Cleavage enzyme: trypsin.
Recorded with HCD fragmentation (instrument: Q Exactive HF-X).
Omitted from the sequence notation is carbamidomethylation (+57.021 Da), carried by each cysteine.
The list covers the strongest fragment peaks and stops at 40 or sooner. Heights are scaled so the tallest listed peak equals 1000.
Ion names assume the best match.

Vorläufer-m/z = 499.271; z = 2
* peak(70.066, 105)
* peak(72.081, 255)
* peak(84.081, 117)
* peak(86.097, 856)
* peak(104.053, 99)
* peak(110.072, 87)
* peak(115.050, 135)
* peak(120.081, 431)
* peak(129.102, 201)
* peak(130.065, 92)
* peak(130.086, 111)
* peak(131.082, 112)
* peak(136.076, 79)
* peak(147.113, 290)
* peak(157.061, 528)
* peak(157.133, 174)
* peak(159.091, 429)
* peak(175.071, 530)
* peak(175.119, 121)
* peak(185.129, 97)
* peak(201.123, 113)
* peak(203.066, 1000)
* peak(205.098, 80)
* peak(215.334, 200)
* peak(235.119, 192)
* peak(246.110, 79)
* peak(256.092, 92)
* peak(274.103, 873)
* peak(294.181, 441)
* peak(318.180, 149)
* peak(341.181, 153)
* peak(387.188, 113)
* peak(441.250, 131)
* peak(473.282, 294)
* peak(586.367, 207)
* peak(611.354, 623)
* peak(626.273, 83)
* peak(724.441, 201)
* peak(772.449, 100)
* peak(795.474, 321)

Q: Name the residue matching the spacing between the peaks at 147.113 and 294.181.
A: The gap comes to 147.068. The residue that fits is phenylalanine (F), residue mass 147.068.

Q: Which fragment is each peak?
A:
| m/z | ion |
|---|---|
| 147.113 | y1 +K |
| 294.181 | y2 +F |
| 441.250 | y3 +F |
| 611.354 | y5 +IG |
| 724.441 | y6 +L |
| 795.474 | y7 +A |
| 203.066 | b2 +SD |
| 274.103 | b3 +A |
| 387.188 | b4 +L |
| 129.102 | y1-H2O |
| 130.086 | y1-NH3 |
| 256.092 | b3-H2O |
| 175.071 | a2 |
| 246.110 | a3 |
| 157.133 | internal AL-CO |
| 185.129 | internal AL |
| 205.098 | internal GF |
| 318.180 | internal IGF |
| 84.081 | immonium K-NH3 |
| 86.097 | immonium L/I |
| 120.081 | immonium F |

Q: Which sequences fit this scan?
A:
1. SDALIGFFK (confidence 99%)

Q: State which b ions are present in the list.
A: b2, b3 and b4.

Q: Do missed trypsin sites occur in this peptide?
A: Zero.

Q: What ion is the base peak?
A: m/z 203.066 = b2; the first 2 residues (SD), charge 1+.